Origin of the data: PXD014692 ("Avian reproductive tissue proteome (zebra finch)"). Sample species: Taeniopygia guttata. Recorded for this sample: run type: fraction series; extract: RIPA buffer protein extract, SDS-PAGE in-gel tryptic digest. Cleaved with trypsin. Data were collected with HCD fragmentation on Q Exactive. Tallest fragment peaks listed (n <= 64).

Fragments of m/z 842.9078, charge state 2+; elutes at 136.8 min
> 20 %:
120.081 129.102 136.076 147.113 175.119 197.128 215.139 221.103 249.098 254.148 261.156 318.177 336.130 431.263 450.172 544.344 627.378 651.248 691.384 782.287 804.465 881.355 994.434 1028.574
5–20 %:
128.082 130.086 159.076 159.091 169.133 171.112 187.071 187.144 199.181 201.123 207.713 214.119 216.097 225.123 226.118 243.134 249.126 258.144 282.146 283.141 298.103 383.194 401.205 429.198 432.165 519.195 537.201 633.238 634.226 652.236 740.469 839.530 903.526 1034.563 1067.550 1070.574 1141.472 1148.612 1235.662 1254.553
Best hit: (pyro)-QHSNSNMVIM(ox)LIGNK
Probability correct: 0.99
Theoretical neutral mass: 1683.8073 Da; Precursor error: -3.7 ppm; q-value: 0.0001
Matched peaks: y1 = 147.11, y2 = 261.16, y3 = 318.18, y4 = 431.26, y5 = 544.34, y6 = 691.38, y7 = 804.47, y8 = 903.53, y9 = 1034.56, y10 = 1148.61, y11 = 1235.66, b2 = 249.10, b3 = 336.13, b4 = 450.17, b5 = 537.20, b6 = 651.25, b7 = 782.29, b8 = 881.36, b9 = 994.43, b10 = 1141.47, b11 = 1254.55, y1-H2O = 129.10, y1-NH3 = 130.09, y6-CH4SO = 627.38, y7-CH4SO = 740.47, y8-CH4SO = 839.53, b4-H2O = 432.17, b5-H2O = 519.20, b6-H2O = 633.24, b6-NH3 = 634.23, a2 = 221.10, int. IG = 171.11